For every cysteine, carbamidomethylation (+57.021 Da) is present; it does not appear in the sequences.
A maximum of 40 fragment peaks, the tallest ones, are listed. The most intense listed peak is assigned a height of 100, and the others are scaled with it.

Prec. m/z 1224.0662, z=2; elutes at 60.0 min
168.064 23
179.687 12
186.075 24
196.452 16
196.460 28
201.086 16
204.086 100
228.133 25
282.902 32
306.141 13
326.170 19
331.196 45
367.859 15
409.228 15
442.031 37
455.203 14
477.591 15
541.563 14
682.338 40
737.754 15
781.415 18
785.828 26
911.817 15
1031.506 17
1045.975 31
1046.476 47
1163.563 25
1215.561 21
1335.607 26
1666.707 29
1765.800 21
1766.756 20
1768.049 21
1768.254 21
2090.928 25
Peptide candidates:
1. GVAEPVEVTDN[+0.9840]GDGTHSVSYTPSK [85%]
2. something else [15%]
Chemical formula: C103H159N27O42
Theoretical neutral mass: 2446.1136 Da
Mass error: +1.7 ppm
Intensity explained: 42%
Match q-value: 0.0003
Protein's organism: Sparus aurata
Observed mass: 2446.118 Da
Peak labels: 228.133 (b3), 326.170 (int. EPV), 331.196 (y3), 682.338 (b7), 781.415 (b8), 1045.975 (y20++), 1046.476 (y20++ iso1), 1163.563 (y11), 1215.561 (p-NH3++), 1335.607 (y13), 1666.707 (b17), 1765.800 (b18), 2090.928 (y20)

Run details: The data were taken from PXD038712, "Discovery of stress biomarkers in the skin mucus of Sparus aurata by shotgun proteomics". Organism: Sparus aurata. The sample: material: skin mucus; treatment: hypoxia. The protease used was trypsin. These spectra were measured on Q Exactive.